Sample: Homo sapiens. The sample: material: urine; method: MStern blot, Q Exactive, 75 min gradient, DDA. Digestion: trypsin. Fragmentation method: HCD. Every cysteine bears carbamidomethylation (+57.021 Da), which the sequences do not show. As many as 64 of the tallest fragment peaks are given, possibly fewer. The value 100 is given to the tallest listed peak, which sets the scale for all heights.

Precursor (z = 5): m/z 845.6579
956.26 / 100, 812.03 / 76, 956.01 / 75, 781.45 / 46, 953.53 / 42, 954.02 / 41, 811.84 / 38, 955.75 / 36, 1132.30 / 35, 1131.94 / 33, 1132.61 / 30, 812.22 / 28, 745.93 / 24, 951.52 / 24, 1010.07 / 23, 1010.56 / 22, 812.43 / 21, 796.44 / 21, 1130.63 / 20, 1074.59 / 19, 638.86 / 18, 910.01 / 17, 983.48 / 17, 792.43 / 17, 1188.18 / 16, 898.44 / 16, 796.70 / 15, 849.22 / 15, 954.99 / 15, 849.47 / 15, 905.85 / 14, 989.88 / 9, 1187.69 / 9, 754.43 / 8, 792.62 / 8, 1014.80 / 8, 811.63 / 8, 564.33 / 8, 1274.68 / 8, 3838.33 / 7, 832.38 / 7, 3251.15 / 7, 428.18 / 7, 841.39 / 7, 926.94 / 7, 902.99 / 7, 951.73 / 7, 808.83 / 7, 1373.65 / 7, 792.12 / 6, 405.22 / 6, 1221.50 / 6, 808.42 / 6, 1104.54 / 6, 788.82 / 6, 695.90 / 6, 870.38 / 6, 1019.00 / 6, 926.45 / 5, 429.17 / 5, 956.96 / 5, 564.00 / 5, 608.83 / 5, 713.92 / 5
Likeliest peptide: AVPHPDSQPDTIDHDLLLLQLSEKATLGPAVRPLPWQR
ID confidence: fairly confident, 90%
Other contenders: n/a
PTMs: none
Calculated mass: 4223.2491 Da
Error: +0.9 ppm
Protein match: Complement factor D (CFD, P00746)
Residues: 100-137
Fragment annotation: 405.22 [b_4+] | 428.18 [int. PDSQ] | 564.00 [y_15+++] | 564.33 [y_15+++ isotope] | 638.86 [y_11++] | 745.93 [y_13++] | 781.45 [y_14++] | 796.44 [y_6+] | 811.63 [y_36^5] | 832.38 [b_8+] | 910.01 [y_16++] | 926.45 [b_17++] | 953.53 [y_17++] | 1010.07 [y_18++] | 1130.63 [y_20++] | 1373.65 [b_13+]